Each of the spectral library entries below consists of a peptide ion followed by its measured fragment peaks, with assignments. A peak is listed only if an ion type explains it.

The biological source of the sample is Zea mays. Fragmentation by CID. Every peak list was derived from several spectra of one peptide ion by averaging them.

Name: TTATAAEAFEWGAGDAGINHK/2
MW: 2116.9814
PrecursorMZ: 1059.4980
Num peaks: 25
256.128 27 b3-H2O
446.217 51 b5
499.247 36 b6-H2O
517.255 52 b6
568.315 36 y5
628.285 50 b7-H2O
639.343 42 y6
646.297 67 b7
699.317 54 b8-H2O
717.338 54 b8
811.393 40 y8
864.395 31 b9
882.440 31 y9
939.454 100 y10
977.424 28 b20-H2O^2+
993.435 48 b10
994.434 57 b10 isotope
1050.984 34 precursor-NH3^2+
1051.473 38 precursor-NH3^2+ isotope
1125.525 50 y11
1254.572 17 y12
1401.649 15 y13
1402.639 21 y13 isotope
1472.690 13 y14
1601.726 23 y15
Confidence: high

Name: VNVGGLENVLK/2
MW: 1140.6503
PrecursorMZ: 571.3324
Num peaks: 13
260.190 8 y2
359.257 4 y3
473.301 8 y4
602.341 17 y5
652.320 4 b7-NH3
669.348 11 b7
715.423 10 y6
772.444 39 y7
783.384 5 b8
829.463 100 y8
928.534 59 y9
1025.552 9 y10-NH3
1042.572 16 y10
Confidence: high